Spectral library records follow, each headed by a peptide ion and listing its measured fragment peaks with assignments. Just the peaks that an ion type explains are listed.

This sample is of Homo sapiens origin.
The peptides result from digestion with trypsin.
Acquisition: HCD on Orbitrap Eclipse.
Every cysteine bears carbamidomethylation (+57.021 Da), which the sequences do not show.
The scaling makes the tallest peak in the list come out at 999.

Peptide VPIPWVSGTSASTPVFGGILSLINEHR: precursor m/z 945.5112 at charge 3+
110.071	297	immonium H
120.081	608	immonium F
169.133	718	a2
175.118	394	y1
197.128	905	b2
201.123	225	internal LS
211.144	154	internal PI
256.144	213	internal PW-CO
284.139	545	internal PW
310.215	207	b3
312.177	397	y2
344.195	183	internal PVF
383.211	344	internal PWV
555.263	442	y4
593.348	279	b5
668.346	357	y5
692.418	269	b6
781.433	332	y6
868.465	999	y7
919.498	226	b9-H2O
981.547	825	y8
1072.070	203	y21^2+
1094.628	214	y9
1151.651	342	y10
1208.670	877	y11
1263.172	259	y24^2+
1265.664	240	b13-H2O
1283.656	275	b13
1355.735	935	y12
1551.869	480	y14
ID confidence: secure

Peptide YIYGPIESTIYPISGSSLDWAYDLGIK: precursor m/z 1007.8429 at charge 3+
136.075	999	immonium Y
147.113	298	y1
159.091	249	immonium W
249.160	315	a2
280.164	270	internal PIS-H2O
298.177	237	internal PIS
317.218	545	y3
430.304	288	y4
545.333	200	y5
708.392	496	y6
779.426	504	y7
861.436	400	y16^2+
942.971	240	y17^2+
965.506	419	y8
1001.826	295	parent-H2O^3+
1080.536	716	y9
1119.563	379	b10-H2O
1137.579	594	b10
1193.618	274	y10
1280.639	309	y11
1300.641	674	b11
ID confidence: secure